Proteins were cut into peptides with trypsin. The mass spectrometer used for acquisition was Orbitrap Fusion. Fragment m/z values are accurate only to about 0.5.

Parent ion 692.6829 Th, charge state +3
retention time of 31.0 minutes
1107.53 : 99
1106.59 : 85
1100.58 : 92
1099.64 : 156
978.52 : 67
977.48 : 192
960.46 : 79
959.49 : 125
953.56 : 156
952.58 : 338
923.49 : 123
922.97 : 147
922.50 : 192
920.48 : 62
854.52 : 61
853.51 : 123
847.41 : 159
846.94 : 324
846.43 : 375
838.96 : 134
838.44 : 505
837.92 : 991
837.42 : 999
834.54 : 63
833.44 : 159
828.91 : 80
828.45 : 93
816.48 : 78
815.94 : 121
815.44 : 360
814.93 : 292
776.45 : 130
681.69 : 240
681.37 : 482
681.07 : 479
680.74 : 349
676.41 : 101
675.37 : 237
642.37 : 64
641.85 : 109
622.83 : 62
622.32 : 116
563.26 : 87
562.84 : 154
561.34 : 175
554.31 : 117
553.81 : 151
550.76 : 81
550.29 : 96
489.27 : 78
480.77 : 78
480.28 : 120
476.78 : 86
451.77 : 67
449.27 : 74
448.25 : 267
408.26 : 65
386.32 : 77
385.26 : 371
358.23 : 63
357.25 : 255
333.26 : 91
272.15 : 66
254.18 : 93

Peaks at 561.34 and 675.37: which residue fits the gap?
The gap amounts to 114.03; the matching residue is asparagine (N) at residue mass 114.04.

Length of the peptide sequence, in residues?
Residues: 20.

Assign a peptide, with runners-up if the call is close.
#1 LTGLPENQVFGSGTNLDSAR (prob. 90%)
#2 LTGLPDNQIFGSGTNLDSAR (prob. 10%)
Another sequence also explains some of the peaks.

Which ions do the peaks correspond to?
y3 333.26
y4 448.25
y5 561.34
y6 675.37
y7 776.45
y8 833.44
y9 920.48
y10 977.48
y10++ 489.27
y11++ 562.84
y16++ 846.43
b3 272.15
b4 385.26
b8 853.51
b9 952.58
b10 1099.64
b10++ 550.29
b12++ 622.32
b16++ 814.93
y10-H2O 959.49
y10-H2O++ 480.28
y11-H2O 1106.59
y11-NH3 1107.53
y11-H2O++ 553.81
y16-H2O++ 837.42
y18-H2O++ 922.50
b3-H2O 254.18
b13-H2O++ 641.85
a4 357.25
b4 iso1 386.32
y4 iso1 449.27
y8 iso1 834.54
b8 iso1 854.52
b9 iso1 953.56
y10 iso1 978.52
b10 iso1 1100.58

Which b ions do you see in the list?
b3, b4, b8, b9, b10, b12 and b16.

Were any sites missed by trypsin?
No, none.